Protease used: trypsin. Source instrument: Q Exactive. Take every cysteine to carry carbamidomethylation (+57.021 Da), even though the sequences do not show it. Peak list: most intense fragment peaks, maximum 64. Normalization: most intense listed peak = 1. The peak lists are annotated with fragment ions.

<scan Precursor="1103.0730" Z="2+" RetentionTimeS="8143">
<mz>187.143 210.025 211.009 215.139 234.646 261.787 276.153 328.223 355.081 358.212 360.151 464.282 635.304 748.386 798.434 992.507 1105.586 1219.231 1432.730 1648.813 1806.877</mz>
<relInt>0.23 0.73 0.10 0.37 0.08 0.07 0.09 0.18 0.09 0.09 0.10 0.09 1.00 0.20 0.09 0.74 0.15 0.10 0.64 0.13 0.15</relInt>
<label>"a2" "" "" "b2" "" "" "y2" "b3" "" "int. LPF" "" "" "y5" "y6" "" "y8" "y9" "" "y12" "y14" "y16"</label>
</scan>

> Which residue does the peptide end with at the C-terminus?
Lysine (K).

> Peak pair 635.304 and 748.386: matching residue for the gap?
The step is 113.082; leucine or isoleucine (L/I) has residue mass 113.084 and matches it.

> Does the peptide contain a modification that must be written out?
No, there is none to report.

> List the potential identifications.
TIIATGSEPTELPFLPFDEK (secure)

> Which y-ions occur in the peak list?
y2, y5, y6, y8, y9, y12, y14 and y16.

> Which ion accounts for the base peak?
mz=635.304; ion=y5; description=the last 5 residues (PFDEK), charge 1+